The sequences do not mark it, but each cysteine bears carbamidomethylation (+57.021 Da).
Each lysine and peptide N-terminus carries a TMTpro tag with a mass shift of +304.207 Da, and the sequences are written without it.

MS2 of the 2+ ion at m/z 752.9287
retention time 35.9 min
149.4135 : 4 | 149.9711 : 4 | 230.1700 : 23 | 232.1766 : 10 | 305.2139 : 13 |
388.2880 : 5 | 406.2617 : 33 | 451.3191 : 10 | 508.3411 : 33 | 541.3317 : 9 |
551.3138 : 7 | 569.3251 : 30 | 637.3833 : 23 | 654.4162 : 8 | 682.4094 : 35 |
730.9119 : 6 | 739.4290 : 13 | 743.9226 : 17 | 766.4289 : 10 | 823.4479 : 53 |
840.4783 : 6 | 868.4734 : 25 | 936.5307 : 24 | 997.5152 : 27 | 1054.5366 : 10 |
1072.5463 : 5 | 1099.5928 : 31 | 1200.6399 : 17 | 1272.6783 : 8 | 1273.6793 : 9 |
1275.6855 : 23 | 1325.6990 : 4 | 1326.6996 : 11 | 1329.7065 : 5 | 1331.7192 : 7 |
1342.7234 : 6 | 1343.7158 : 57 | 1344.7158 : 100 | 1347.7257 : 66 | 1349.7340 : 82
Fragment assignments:
451.3191  y1+ +K
508.3411  y2+ +G
637.3833  y3+ +E
766.4289  y4+ +E
823.4479  y5+ +G
936.5307  y6+ +L
1099.5928  y7+ +Y
406.2617  b1+ +T
569.3251  b2+ +Y
682.4094  b3+ +L
739.4290  b4+ +G
868.4734  b5+ +E
997.5152  b6+ +E
1054.5366  b7+ +G
551.3138  b2-H2O+
541.3317  a2+
654.4162  a3+
840.4783  a5+
743.9226  precursor-H2O++
305.2139  whole tag
Best hit: TYLGEEGK
Confidence in the match: high, 99%
Mods: only the fixed ones
Precursor mass error: -0.1 ppm
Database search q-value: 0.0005
Taxon: Mus musculus
Observed mass: 1503.843 Da
Residues whose order the peaks leave open: none

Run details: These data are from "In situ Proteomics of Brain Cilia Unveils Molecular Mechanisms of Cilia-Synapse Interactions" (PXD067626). Origin (species): Mus musculus. Experimental condition: extract: streptavidin-enriched biotinylated proteins; fraction: fraction 4. The protein sample was treated with trypsin for digestion. Fragmentation = HCD.